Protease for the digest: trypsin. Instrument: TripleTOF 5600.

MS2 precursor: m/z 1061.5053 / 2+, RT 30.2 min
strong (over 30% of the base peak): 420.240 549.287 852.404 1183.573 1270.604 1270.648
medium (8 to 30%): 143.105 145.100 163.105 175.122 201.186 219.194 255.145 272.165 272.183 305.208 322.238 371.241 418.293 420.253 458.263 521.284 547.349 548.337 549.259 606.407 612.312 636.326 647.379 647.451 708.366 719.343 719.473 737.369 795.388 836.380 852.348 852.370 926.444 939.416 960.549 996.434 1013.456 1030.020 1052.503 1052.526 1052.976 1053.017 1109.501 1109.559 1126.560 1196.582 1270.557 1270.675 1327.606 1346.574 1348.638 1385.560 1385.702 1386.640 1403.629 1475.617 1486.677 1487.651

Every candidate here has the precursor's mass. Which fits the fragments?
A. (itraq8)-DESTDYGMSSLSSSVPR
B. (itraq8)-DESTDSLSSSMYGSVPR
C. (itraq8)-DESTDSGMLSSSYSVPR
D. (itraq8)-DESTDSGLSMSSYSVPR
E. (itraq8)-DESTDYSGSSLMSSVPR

D fits best.

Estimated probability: 99%
Peak assignments:
ion	m/z
y1	175.122
y2-NH3	255.145
y3	371.241
b1	420.240
y4	458.263
a2	521.284
b2	549.287
b3	636.326
y6	708.366
b4-H2O	719.343
b4	737.369
y7	795.388
b5	852.404
y8	926.444
b6	939.416
b7	996.434
y9	1013.456
parent-H2O^2	1052.503
parent-NH3^2	1052.976
y10	1126.560
y11	1183.573
y12	1270.604
b10	1327.606
y14	1486.677